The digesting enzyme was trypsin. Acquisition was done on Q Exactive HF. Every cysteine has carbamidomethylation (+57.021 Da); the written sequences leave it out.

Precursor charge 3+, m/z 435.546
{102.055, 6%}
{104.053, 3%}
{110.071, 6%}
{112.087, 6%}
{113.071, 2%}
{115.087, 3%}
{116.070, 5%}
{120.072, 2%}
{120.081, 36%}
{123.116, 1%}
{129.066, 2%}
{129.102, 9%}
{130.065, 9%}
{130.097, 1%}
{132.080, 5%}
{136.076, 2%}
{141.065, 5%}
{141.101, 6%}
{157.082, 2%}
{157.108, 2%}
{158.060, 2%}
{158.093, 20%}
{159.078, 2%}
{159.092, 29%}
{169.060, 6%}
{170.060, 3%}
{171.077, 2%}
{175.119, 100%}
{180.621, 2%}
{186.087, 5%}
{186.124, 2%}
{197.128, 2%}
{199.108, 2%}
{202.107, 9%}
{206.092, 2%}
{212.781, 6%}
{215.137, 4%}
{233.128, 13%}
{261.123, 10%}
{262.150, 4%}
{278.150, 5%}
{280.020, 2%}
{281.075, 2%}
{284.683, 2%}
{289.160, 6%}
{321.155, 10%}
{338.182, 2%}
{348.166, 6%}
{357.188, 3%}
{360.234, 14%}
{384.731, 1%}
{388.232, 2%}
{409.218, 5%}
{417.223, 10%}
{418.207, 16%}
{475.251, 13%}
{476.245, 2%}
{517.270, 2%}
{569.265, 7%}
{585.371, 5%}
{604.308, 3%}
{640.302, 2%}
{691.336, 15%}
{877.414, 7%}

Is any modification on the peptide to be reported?
No, nothing to report.

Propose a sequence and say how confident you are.
NAEIWSEDGKR
Reliability: 0.98

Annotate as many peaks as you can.
102.055 → immonium E
112.087 → immonium R-NH3
157.108 → y1-H2O+
158.093 → a2+
159.092 → immonium W
169.060 → b2-NH3+
175.119 → y1+
180.621 → y3++
186.087 → b2+
186.124 → int(GK)
360.234 → y3+
604.308 → y5+
691.336 → y6+
877.414 → y7+

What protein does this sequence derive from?
4-aminobutyrate aminotransferase apoenzyme (SAMN04488557_1914, A0A1I7NF60, Hyphomicrobium facile), residues 32 to 42 (other genes whose proteins hold it: 1).

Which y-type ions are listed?
y1, y3, y5, y6 and y7.